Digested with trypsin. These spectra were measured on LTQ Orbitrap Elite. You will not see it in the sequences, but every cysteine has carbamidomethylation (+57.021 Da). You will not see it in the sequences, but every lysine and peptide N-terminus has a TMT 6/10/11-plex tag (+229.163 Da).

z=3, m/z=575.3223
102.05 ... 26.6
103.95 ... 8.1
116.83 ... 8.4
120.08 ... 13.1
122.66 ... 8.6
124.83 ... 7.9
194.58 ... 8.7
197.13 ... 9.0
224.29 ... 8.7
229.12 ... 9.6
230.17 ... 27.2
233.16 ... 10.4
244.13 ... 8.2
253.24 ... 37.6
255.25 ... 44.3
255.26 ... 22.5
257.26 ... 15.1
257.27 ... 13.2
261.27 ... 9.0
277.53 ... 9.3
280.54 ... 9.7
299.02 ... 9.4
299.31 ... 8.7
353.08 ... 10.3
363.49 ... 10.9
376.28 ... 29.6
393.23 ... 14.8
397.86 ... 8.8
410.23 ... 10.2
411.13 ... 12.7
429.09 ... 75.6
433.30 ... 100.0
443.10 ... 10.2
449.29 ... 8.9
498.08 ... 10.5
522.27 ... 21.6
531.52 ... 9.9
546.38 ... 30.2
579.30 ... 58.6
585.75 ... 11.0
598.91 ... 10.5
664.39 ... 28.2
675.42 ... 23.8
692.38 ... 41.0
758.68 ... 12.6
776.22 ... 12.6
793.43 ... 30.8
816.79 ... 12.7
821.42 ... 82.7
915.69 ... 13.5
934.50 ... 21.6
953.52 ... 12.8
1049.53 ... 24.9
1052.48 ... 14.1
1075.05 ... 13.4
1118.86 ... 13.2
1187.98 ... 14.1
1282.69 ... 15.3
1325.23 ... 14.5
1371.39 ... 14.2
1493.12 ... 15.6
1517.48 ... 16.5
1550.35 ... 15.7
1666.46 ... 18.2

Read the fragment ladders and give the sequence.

The 3+ precursor at m/z 575.3223 corresponds to a neutral mass of 1722.945 Da.

The y-ion series, read from the C-terminus, with a start of 19.018 (water plus a proton):
y1 376.28: +357.26 = K(+229.16)
y2 433.30: +57.02 = G
y3 546.38: +113.08 = L/I
y4 675.42: +129.04 = E
Step from the last y ion to MH+: 1048.53 = an unresolved gap

The b ladder begins at 1.007 (a proton) and is read from the N-terminus:
b1 393.23: +392.22 = Y with the terminal +229.16
b2 522.27: +129.04 = E
b3 579.30: +57.03 = G
b4 692.38: +113.08 = L/I
b5 821.42: +129.04 = E
b6 934.50: +113.08 = L/I
b7 1049.53: +115.03 = D

Sequence matched: YEGLEIDELGK (theoretical mass 1722.945 Da). Caveat: nothing in these steps tells L from I.

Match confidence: 0.99
Annotated peaks:
102.05 → E immonium
230.17 → tag ion
376.28 → y1+
393.23 → b1+
433.30 → y2+
522.27 → b2+
546.38 → y3+
579.30 → b3+
664.39 → a4+
675.42 → y4+
692.38 → b4+
793.43 → a5+
821.42 → b5+
934.50 → b6+
1049.53 → b7+